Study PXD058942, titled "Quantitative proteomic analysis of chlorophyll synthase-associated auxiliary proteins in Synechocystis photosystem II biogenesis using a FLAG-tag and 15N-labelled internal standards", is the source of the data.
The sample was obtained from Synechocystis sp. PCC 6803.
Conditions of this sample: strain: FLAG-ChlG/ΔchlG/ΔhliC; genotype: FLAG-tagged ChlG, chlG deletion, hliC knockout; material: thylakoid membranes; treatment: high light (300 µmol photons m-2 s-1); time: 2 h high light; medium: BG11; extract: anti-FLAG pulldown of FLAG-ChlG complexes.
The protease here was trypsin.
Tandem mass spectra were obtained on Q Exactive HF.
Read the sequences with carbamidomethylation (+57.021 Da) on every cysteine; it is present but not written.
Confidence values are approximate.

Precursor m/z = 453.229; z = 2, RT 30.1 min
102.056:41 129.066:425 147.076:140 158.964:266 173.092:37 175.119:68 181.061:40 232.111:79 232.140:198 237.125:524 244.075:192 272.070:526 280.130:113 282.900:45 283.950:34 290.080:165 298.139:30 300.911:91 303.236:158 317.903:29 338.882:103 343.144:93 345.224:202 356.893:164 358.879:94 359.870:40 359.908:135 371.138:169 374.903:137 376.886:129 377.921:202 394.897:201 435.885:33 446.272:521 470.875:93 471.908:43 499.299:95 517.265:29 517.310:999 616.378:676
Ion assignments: y5+ at 517.310 | y6+ at 616.378 | b2-H2O+ at 272.070 | y4+ at 446.272 | y3+ at 345.224 | y2+ at 232.140 | b3-H2O+ at 371.138 | b2+ at 290.080 | y5-H2O+ at 499.299 | y1+ at 175.119 | a1+ at 102.056 | AT internal at 173.092
Candidate peptides:
- ECVATLGR, 99%
Chemical formula: C36H64N12O13S
Intensity explained: 50%
Cleavages seen: 6 of 7
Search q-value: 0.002
Source protein: Large ribosomal subunit protein uL2 (rplB, P73317)
Protein's organism: Synechocystis sp.